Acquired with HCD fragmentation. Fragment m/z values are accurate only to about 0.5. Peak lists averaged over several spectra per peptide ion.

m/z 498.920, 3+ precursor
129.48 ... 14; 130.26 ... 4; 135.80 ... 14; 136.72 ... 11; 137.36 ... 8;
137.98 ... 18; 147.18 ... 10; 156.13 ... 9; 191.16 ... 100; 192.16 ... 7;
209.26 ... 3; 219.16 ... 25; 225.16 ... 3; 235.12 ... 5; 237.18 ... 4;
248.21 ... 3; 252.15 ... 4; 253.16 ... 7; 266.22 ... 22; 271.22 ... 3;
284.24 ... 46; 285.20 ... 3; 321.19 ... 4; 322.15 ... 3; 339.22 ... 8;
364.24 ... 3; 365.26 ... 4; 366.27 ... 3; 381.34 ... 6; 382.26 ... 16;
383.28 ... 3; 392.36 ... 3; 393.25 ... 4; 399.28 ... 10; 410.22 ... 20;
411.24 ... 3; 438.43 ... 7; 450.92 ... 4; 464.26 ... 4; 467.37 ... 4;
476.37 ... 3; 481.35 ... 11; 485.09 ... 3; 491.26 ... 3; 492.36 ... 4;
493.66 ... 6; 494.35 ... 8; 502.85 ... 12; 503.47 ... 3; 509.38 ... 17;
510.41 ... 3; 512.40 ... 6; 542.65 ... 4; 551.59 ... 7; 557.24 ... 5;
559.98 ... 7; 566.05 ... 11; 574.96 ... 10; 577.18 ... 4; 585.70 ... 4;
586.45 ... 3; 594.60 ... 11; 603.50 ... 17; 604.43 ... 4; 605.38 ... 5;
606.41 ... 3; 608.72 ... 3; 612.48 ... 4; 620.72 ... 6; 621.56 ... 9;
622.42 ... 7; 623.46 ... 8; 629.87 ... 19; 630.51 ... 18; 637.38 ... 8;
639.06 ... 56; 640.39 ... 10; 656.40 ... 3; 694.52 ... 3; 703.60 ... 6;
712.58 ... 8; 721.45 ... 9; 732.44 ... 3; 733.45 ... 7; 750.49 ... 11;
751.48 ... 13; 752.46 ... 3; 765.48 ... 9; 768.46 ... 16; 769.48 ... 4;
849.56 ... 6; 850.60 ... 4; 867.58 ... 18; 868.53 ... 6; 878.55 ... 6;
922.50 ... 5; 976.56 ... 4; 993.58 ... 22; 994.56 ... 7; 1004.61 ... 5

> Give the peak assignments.
147.18 y1; 191.16 a2; 219.16 b2; 266.22 y2-H2O; 284.24 y2; 364.24 b7++; 382.26 y3-NH3; 383.28 y3-NH3 isotope; 399.28 y3; 491.26 b5; 502.85 y8++; 512.40 y4; 559.98 y9++; 603.50 y10++; 629.87 y11-H2O++; 639.06 y11++; 640.39 y5; 712.58 y12++; 750.49 y6-H2O; 751.48 y6-NH3; 752.46 y6-NH3 isotope; 768.46 y6; 769.48 y6 isotope; 867.58 y7; 868.53 y7 isotope; 1004.61 y8

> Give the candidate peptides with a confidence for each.
AFASNHVQQIDHK (0.99)